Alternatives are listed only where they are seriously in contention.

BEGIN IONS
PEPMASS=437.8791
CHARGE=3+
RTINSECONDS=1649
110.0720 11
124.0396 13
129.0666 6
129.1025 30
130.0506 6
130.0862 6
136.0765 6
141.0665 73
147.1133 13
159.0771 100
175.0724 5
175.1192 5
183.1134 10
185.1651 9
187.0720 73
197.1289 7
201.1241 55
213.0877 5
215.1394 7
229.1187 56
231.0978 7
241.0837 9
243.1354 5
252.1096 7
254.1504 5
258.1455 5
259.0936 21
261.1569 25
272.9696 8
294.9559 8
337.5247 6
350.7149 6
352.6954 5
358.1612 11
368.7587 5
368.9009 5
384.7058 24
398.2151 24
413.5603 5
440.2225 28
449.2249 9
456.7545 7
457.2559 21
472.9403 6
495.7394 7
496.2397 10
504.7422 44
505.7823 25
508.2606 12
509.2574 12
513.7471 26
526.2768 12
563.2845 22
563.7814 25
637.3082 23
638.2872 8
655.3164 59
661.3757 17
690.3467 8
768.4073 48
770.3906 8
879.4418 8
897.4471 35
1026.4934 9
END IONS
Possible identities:
- GEVEEIEQHNK	99%
Mass error: +4.0 ppm; Bonds covered: 9 of 10; Stretches of unproven order: G1-E2
Ions assigned: immonium H (110.0720); y(1)-H2O (129.1025); y(1)-NH3 (130.0862); y(1) (147.1133); a(2) (159.0771); b(2) (187.0720); internal EV-CO (201.1241); internal EI-CO (215.1394); internal EV (229.1187); internal EE-CO (231.0978); internal EE-H2O (241.0837); internal EI (243.1354); internal HN (252.1096); a(3) (258.1455); internal EE (259.0936); y(2) (261.1569); internal EVE (358.1612); y(6)++ (384.7058); y(3) (398.2151); y(7)-H2O++ (440.2225); y(7)++ (449.2249); y(8)-H2O++ (504.7422); y(8)++ (513.7471); y(4) (526.2768); y(9)++ (563.2845); y(9)++ isotope (563.7814); y(5)-H2O (637.3082); y(5)-NH3 (638.2872); y(5) (655.3164); y(6) (768.4073); y(7)-H2O (879.4418); y(7) (897.4471); y(8) (1026.4934)

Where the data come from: Species sampled: Homo sapiens. Fragmentation used: HCD.